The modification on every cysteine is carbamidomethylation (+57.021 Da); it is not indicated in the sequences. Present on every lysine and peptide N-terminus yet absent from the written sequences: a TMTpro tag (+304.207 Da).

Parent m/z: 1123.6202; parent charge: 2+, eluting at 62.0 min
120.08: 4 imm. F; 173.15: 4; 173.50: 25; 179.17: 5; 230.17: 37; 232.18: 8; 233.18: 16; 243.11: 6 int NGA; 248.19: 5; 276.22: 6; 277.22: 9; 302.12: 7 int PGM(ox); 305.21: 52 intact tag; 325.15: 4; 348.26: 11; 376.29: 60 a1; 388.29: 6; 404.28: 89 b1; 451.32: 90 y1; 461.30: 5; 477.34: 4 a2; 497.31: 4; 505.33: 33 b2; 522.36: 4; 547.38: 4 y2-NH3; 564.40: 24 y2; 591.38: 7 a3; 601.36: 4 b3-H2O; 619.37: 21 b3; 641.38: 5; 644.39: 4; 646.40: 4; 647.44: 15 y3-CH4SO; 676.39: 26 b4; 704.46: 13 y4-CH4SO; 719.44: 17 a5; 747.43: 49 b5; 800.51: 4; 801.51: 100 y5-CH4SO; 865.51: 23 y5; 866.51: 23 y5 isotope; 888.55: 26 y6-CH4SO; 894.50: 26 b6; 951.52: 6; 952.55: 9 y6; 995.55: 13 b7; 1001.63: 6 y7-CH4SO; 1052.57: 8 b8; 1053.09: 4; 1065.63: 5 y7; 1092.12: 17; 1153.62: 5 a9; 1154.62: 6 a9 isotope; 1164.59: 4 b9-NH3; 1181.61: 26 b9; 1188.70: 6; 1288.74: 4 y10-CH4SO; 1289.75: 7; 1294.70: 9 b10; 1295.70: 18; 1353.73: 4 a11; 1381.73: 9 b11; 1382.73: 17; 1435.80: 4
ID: VTNGAFTGEISPGM(ox)IK (prob. 98%)
Mass error: -0.7 ppm
Bonds covered: 13 of 15
Order not fixed by the main ion series: P12-M14

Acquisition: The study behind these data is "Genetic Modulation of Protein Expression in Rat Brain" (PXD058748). Material from Rattus norvegicus was analysed. Sample details: material: whole brain. Proteins were proteolysed with trypsin. Mass spectrometer: Orbitrap Fusion. Fragmentation method: HCD.